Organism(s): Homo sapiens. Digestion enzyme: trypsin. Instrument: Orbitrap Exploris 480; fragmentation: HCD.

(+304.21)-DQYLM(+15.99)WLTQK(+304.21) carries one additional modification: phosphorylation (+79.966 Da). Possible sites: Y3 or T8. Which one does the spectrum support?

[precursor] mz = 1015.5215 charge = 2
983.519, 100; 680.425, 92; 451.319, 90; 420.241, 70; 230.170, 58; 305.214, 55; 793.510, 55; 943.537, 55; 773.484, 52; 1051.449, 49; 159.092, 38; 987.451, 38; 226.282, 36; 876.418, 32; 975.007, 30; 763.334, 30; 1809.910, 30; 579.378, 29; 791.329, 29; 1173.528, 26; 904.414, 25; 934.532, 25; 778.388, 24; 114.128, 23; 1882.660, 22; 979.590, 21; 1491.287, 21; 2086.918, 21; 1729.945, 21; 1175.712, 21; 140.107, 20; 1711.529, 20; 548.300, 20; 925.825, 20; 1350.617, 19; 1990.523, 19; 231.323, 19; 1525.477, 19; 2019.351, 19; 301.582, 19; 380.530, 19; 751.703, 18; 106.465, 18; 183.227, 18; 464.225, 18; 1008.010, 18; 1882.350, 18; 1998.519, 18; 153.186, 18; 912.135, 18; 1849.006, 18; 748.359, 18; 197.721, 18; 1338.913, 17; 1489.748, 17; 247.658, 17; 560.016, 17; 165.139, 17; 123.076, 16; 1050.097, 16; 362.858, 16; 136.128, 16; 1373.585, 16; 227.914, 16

(+304.21)-DQY(+79.97)LM(+15.99)WLTQK(+304.21), modified at Y3. Y3 fits y3 at 680.425, y4 at 793.510 and b5 at 1051.449; the alternative, T8, fails to.

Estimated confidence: confident, 99%
Peak annotations:
159.092	imm(W)
305.214	tag ion
420.241	b1
451.319	y1
548.300	b2
579.378	y2
680.425	y3
763.334	a3
791.329	b3
793.510	y4
876.418	a4
904.414	b4
979.590	y5
983.519	prec-CH4SO++
987.451	b5-CH4SO
1051.449	b5
1173.528	b6-CH4SO
1175.712	y7-CH4SO
1350.617	b7